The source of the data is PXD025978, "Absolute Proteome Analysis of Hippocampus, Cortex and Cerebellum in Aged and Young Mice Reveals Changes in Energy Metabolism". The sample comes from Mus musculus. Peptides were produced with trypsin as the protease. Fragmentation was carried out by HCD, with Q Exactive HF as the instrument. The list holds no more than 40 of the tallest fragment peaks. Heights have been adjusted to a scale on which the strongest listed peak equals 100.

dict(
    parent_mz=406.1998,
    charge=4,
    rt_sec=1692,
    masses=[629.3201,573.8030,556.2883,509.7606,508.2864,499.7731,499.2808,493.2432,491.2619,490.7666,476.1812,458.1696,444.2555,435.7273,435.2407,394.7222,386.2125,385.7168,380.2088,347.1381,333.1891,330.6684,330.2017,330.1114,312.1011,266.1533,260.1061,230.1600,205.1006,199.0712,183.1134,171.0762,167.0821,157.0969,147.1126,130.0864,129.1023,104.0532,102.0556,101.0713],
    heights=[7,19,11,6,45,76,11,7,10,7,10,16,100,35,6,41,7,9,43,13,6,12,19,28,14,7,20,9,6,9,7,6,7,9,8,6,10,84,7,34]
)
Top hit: ESMQMQVEAERRK
Reliability: 99%
Elemental formula: C64H112N22O23S2 | Theoretical neutral mass: 1620.7712 Da | Error: -0.7 ppm | Share of listed intensity explained: 75% | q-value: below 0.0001 | Source protein: Stomatin-like protein 2, mitochondrial (Stoml2, Q99JB2) | Protein positions: 188-200 | Protein's organism: Mus musculus
Peak annotations:
444.2555  y7^2
104.0532  immonium M
499.7731  y8-NH3^2
508.2864  y8^2
394.7222  y6^2
101.0713  immonium Q
330.1114  b3-H2O
260.1061  int MQ
330.2017  y5^2
573.8030  y9^2
458.1696  b4-H2O
347.1381  int SMQ
499.2808  y8-H2O^2
129.1023  y1-H2O
476.1812  b4
199.0712  b2-H2O
385.7168  y6-H2O^2
230.1600  y3^2
147.1126  y1
102.0556  a1
629.3201  y10-NH3^2
386.2125  y6-NH3^2
130.0864  y1-NH3